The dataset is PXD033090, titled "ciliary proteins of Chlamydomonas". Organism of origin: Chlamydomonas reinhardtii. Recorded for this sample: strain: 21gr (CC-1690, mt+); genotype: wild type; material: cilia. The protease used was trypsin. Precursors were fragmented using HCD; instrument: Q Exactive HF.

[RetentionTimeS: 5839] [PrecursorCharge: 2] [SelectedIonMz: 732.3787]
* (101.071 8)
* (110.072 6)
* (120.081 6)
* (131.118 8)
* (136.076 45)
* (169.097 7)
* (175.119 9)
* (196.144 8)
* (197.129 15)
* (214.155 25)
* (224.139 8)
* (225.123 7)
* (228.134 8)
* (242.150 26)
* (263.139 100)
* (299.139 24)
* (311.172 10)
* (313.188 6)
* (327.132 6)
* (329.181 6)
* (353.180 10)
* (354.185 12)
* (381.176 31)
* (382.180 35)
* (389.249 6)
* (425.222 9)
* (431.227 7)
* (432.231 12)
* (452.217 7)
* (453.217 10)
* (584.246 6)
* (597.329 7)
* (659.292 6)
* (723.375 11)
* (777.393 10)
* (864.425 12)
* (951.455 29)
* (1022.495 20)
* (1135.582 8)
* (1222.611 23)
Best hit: QLSLASSGAMETLR
Certainty: confident, 99%
Not ruled out: nothing close
Chemical formula: C60H106N18O22S
Calculated mass: 1462.7450 Da
Precursor mass error: -1.5 ppm
Share of listed intensity explained: 36%
Bond coverage: 8 of 13
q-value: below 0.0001
From protein: Dynein regulatory complex subunit 2 (DRC2, A8JB22)
Organism: Chlamydomonas reinhardtii
Order taken from the database: Q1-L2, G8-E11, T12-L13
Explained peaks: 175.119 y1 | 389.249 y3 | 777.393 y7 | 864.425 y8 | 951.455 y9 | 1022.495 y10 | 1135.582 y11 | 1222.611 y12 | 242.150 b2 | 329.181 b3 | 224.139 b2-H2O | 225.123 b2-NH3 | 311.172 b3-H2O | 101.071 a1 | 214.155 a2 | 723.375 prec-H2O²⁺